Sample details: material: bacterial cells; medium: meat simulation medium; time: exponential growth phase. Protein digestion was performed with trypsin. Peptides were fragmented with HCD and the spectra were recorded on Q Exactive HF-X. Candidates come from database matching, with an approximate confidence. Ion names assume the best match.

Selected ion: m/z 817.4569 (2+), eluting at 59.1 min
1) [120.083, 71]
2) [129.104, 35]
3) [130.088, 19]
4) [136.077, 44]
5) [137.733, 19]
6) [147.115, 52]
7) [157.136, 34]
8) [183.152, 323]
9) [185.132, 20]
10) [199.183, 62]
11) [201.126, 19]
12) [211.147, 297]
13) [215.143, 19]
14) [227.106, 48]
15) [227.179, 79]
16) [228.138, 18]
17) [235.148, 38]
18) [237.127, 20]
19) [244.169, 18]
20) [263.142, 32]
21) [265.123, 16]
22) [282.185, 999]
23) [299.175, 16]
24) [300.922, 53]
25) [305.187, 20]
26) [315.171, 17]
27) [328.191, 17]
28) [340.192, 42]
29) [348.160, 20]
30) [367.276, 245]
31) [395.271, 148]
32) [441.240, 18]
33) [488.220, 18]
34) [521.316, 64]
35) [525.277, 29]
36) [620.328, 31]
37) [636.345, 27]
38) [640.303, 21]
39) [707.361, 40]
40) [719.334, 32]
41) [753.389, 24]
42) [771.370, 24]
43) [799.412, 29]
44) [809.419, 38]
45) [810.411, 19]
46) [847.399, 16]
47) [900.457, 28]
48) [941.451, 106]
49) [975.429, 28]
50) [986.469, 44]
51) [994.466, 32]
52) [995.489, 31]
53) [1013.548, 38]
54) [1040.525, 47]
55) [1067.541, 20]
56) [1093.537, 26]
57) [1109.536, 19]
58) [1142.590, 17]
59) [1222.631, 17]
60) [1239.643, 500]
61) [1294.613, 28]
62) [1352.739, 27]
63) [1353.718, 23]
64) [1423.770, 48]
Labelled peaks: y1 (147.115), y4 (521.316), y5 (636.345), y6 (799.412), y7 (900.457), y8 (1013.548), y9 (1142.590), y10 (1239.643), y10^2 (620.328), y11 (1352.739), y12 (1423.770), b2 (211.147), b3 (282.185), b4 (395.271), y1-H2O (129.104), y1-NH3 (130.088), a2 (183.152), a4 (367.276), int IA-CO (157.136), int IA (185.132), int LT (215.143), int PE (227.106), int TY-CO (237.127), int TY (265.123), int IPE (340.192), int PELT (441.240), int PELTYD (719.334), immonium F (120.083), immonium Y (136.077)
Top candidate: PIAIPELTYDQFVK
Estimated confidence: 99%
Modified residues: none
Neutral mass: 1632.899 Da